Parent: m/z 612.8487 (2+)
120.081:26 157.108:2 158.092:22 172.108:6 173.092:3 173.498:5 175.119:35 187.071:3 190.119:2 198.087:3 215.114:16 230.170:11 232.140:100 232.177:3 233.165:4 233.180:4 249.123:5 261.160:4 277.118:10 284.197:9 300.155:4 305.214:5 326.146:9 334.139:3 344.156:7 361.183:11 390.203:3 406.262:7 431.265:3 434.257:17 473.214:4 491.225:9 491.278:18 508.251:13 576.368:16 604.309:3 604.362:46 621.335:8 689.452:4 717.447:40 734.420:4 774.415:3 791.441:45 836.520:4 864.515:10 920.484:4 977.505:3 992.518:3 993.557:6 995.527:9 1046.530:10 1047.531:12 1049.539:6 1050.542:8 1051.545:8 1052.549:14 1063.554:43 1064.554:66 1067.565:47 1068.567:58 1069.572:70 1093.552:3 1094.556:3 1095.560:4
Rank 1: (tmtpro)-EGLLFEGR (near certain)
Modified residues: a TMTpro tag on the N-terminus; Monoisotopic mass: 1223.6835 Da; Mass error: -0.5 ppm; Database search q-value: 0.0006; From protein: Hexokinase-1 (Hk1, P05708); Position in protein: 316-323; Residues the ladder does not order: none
Fragment ions:
232.140,y2
604.362,b3
791.441,y7
717.447,b4
175.119,y1
120.081,imm. F
158.092,y1-17
491.278,b2
434.257,b1
215.114,y2-17
576.368,a3
508.251,y4
361.183,y3
864.515,b5
277.118,internal FE
284.197,internal GLL
491.225,y4-17
621.335,y5
344.156,y3-17
406.262,a1
993.557,b6
305.214,whole tag
249.123,internal FE-28
689.452,a4
233.165,internal LF-28
261.160,internal LF
734.420,y6
836.520,a5
431.265,internal GLLF
604.309,y5-17
334.139,internal FEG
187.071,internal EG
774.415,y7-17
390.203,internal LFE
157.108,y1-18

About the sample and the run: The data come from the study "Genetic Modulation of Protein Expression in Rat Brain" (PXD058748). The sample is from Rattus norvegicus. Conditions of this sample: material: whole brain. Peptides were produced with trypsin as the protease. Spectra were acquired by HCD fragmentation; the instrument was Orbitrap Fusion.